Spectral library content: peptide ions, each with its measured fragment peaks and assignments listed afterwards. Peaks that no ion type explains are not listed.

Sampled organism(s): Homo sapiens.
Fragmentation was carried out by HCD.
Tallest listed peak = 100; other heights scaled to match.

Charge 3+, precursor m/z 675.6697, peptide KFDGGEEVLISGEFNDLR
120.08 100 imm(F)
158.09 8 y1-17
175.12 46 y1
271.18 8 y2-17
288.20 63 y2
320.12 14 FDG internal
377.15 11 FND internal
391.20 8 b3
403.23 7 y3
500.25 6 y4-17
505.24 11 b5
517.27 10 y4
634.29 9 b6
664.34 33 y5
745.32 11 b7-18
763.33 53 b7
793.38 10 y6
834.40 11 a8
850.40 67 y7
862.39 72 b8
937.44 98 y8
975.48 49 b9
1050.52 27 y9
1088.57 10 b10
Match confidence: 99%

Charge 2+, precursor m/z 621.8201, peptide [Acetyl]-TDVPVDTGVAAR
144.07 1 b1
169.13 12 VP-28 internal
175.12 2 y1
197.13 7 VP internal
241.08 29 b2-18
259.09 8 b2
312.16 6 DVP internal
317.19 2 y3
330.17 14 a3
358.16 9 b3
413.20 1 PVDT internal
434.24 2 y9-18^2+
443.24 34 y9^2+
473.28 2 y5
492.78 1 y10^2+
574.33 9 y6
689.36 14 y7
788.42 6 y8
867.47 1 y9-18
868.46 2 y9-17
885.48 100 y9
Match confidence: 99%

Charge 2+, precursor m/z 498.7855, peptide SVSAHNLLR
110.07 19 imm(H)
131.08 22 SA-28 internal
158.09 5 y1-17
159.08 12 SA internal
159.11 33 a2
175.12 35 y1
187.11 9 b2
256.13 9 b3-18
271.18 2 y2-17
288.20 6 y2
326.70 27 y5^2+
327.17 4 b4-18
362.22 7 y6^2+
401.29 9 y3
405.73 26 y7^2+
455.27 9 y8^2+
489.78 6 precursor-18^2+
515.33 35 y4
652.39 38 y5
723.43 25 y6
793.44 4 y7-17
810.46 100 y7
909.53 15 y8
996.57 7 precursor
Match confidence: 99%

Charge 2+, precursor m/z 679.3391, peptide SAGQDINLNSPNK
101.07 12 imm(Q)
129.07 4 AG internal
129.10 4 y1-18
131.08 60 a2
147.11 4 y1
159.08 82 b2
186.09 37 GQ internal
216.10 23 b3
244.09 6 QD internal
257.12 3 AGQ internal
261.16 7 y2
301.11 40 GQD internal
344.16 14 b4
358.21 57 y3
372.15 6 AGQD internal
414.20 4 GQDI internal
428.21 4 y4-17
429.21 4 NLNS internal
441.17 30 b5-18
442.16 5 b5-17
445.24 45 y4
459.18 37 b5
542.26 6 y5-17
544.27 6 a6
554.25 4 b6-18
559.28 44 y5
562.79 6 y10-18^2+
571.80 4 y10^2+
572.27 5 b6
591.79 13 y11-17^2+
600.30 6 y11^2+
670.34 5 precursor-18^2+
670.83 7 precursor-18^2+ isotope
672.37 39 y6
769.39 6 y7-17
786.41 100 y7
881.48 23 y8-18
882.47 7 y8-17
899.49 42 y8
997.49 5 y9-17
1014.52 86 y9
1199.61 25 y11
Match confidence: 99%